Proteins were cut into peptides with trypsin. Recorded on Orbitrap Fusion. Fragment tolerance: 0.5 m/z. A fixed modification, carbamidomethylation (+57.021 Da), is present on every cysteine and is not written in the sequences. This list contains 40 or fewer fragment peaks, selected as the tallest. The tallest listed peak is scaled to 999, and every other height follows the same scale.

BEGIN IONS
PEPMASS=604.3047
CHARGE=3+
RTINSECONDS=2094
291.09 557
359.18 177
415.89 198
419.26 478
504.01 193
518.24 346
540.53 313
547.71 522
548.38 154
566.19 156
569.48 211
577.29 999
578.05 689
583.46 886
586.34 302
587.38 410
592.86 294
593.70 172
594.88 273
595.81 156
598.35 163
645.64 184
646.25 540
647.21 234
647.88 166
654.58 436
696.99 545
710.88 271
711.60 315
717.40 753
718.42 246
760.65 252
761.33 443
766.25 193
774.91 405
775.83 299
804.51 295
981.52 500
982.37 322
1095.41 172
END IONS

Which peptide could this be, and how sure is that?
DFQIDAAGYLAQVQSGK
Assignment confidence: very strong, 99%

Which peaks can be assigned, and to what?
291.09	y3
359.18	y7 2+
415.89	y8 2+
419.26	y4
518.24	y5
547.71	b10 2+
583.46	b11 2+
598.35	parent-H2O 3+
646.25	y6
647.21	y6 iso1
654.58	y13 2+
696.99	b13 2+
710.88	y14 2+
717.40	y7
718.42	y7 iso1
761.33	b7
774.91	y15 2+
804.51	b15 2+
981.52	b9
982.37	b9 iso1

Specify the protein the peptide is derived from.
Uncharacterized protein (B2M23_09160, A0AAC9QU81), residues 181 to 197.

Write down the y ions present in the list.
y3, y4, y5, y6, y7, y8, y13, y14 and y15.

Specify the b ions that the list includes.
b7, b9, b10, b11, b13 and b15.